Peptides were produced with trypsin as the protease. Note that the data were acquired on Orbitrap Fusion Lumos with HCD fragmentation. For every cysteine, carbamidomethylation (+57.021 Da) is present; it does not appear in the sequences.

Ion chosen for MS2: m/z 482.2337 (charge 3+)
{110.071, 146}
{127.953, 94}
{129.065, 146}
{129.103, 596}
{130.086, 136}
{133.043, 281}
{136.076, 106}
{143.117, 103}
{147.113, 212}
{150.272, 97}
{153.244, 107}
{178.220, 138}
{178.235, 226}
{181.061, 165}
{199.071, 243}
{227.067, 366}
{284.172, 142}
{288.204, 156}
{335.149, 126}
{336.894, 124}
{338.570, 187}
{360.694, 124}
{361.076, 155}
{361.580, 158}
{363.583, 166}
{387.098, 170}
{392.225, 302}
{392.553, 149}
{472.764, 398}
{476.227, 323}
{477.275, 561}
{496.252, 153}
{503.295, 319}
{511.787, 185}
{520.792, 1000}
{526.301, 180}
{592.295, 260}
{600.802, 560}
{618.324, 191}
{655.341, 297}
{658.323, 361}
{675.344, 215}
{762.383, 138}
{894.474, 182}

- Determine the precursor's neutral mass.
  1443.679 Da [(m/z − 1.00728) × 3].

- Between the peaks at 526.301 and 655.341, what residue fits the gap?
  The step is 129.040; glutamate (E) has residue mass 129.043 and matches it.

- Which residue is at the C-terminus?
  That is lysine (K).

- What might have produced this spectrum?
  1. EDCSGLKEELHK [90%]

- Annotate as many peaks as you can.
  147.113	y1
284.172	y2
526.301	y4
655.341	y5
392.225	y6++
477.275	y8++
520.792	y9++
600.802	y10++
658.323	y11++
129.103	y1-H2O
130.086	y1-NH3
511.787	y9-H2O++
592.295	y10-NH3++
227.067	b2-H2O
387.098	b3-H2O
476.227	parent-H2O+++
110.071	imm(H)
133.043	imm(C(cam))

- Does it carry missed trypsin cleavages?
  Total missed: 1 (after K7).

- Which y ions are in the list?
  y1, y2, y4, y5, y6, y8, y9, y10 and y11.

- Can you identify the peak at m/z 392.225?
  The ion observed at m/z 392.225 is y6++. It represents the last 6 residues (KEELHK), charge 2+.

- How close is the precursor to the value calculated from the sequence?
  Calculated m/z: 482.2294; error: +8.9 ppm.